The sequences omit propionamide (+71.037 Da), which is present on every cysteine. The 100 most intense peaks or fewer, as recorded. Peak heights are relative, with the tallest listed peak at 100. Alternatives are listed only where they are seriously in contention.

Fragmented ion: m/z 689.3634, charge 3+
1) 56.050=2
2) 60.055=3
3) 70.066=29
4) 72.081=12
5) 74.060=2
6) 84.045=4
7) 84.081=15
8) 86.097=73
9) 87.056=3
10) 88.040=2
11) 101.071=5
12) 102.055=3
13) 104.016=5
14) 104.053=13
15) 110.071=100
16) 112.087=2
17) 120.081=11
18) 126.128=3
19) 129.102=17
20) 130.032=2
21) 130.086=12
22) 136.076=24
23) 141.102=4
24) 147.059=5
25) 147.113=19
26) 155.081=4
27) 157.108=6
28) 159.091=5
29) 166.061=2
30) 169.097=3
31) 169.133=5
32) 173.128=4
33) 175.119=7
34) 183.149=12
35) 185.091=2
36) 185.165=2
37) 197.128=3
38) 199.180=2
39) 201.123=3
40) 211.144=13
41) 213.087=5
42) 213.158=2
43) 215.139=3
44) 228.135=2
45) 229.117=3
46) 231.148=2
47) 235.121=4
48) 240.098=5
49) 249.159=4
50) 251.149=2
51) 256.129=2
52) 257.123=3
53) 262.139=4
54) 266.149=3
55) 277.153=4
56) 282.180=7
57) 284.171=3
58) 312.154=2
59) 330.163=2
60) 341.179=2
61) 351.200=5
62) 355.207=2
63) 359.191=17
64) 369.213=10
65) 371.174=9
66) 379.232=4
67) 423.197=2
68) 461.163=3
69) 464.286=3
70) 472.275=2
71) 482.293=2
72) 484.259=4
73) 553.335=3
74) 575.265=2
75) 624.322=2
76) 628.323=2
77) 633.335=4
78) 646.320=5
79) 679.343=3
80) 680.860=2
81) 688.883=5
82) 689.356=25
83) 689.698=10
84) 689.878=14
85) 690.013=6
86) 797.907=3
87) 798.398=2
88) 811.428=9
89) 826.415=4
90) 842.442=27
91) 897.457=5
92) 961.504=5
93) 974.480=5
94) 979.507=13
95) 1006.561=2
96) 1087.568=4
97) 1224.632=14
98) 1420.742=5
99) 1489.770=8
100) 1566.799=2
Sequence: RPIELSDYIHPVCLPDK, probability 0.99
Mods: only the fixed ones
Chemical formula: C93H148N24O27S
Calculated mass: 2065.0666 Da
Precursor error: +0.8 ppm
Bond coverage: 8 of 16
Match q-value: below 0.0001
Protein's organism: Bos taurus
Precursor neutral mass: 2065.068 Da
Residues the ladder does not order: R1-D7, Y8-I9, P11-V12
Ions assigned: 147.113 y1 | 74.060 y1++ | 262.139 y2 | 359.191 y3 | 472.275 y4 | 646.320 y5 | 842.442 y7 | 979.507 y8 | 628.323 y10++ | 811.428 b7 | 1087.568 b9 | 1224.632 b10 | 1420.742 b12 | 797.907 b13++ | 129.102 y1-H2O | 130.086 y1-NH3 | 341.179 y3-H2O | 175.119 b3-H2O++ | 689.356 precursor+++ | 169.133 internal PV-CO | 173.128 internal LS-CO | 183.149 internal PI-CO | 185.091 internal PD-CO | 197.128 internal PV | 201.123 internal LS | 211.144 internal PI | 213.087 internal PD | 249.159 internal YI-CO | 251.149 internal IH | 277.153 internal YI | 312.154 internal ELS-H2O | 330.163 internal ELS | 371.174 internal PVC | 484.259 internal PVCL | 70.066 imm. P | 72.081 imm. V | 84.045 imm. E-H2O | 84.081 imm. K-NH3 | 86.097 imm. L/I | 88.040 imm. D | 102.055 imm. E | 110.071 imm. H | 112.087 imm. R-NH3 | 136.076 imm. Y

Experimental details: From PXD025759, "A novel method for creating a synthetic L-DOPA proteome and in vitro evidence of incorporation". Sample origin: Homo sapiens. Conditions of this sample: strain: SH-SY5Y; material: cell lysate tryptic digest (pooled, untreated cells); treatment: none (unconverted control digest); dose: none. Protein cleavage by trypsin. The instrument was Q Exactive.